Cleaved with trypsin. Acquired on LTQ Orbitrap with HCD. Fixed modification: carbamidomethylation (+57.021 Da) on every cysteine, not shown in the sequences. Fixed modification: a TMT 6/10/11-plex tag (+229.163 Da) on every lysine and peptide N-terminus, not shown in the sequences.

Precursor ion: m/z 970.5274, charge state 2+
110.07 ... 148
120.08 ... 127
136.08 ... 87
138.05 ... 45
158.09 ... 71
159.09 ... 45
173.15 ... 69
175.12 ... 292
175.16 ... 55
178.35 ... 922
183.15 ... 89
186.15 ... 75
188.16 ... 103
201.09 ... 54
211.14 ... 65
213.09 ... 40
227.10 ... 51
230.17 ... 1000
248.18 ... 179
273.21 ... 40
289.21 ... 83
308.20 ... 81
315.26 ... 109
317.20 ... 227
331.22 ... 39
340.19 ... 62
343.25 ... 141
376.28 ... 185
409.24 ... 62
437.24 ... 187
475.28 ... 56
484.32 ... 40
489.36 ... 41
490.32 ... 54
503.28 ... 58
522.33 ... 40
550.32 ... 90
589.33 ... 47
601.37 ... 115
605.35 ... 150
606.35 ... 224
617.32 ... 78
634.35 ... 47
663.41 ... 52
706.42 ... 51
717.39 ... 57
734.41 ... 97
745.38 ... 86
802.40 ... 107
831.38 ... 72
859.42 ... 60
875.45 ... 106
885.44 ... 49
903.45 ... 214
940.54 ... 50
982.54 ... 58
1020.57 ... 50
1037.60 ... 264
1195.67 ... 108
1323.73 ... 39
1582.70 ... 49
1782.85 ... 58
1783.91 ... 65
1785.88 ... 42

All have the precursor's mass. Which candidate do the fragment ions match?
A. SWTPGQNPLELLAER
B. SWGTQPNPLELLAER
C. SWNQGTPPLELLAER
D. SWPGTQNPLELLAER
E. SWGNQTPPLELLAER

SWNQGTPPLELLAER (C). b and y ions that find a matching peak: 5 for A, 5 for B, 12 for C, 5 for D and 8 for E.

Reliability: 0.99
Annotation:
175.12	y1
601.37	y5
940.54	y8
1037.60	y9
1195.67	y11
1323.73	y12
317.20	b1
503.28	b2
617.32	b3
745.38	b4
802.40	b5
903.45	b6
158.09	y1-NH3
1020.57	y9-NH3
885.44	b6-H2O
289.21	a1
475.28	a2
589.33	a3
717.39	a4
875.45	a6
308.20	int PPL
340.19	int PLE
409.24	int TPPL
437.24	int PPLE
550.32	int PPLEL
663.41	int PPLELL
159.09	immonium W
230.17	tag ion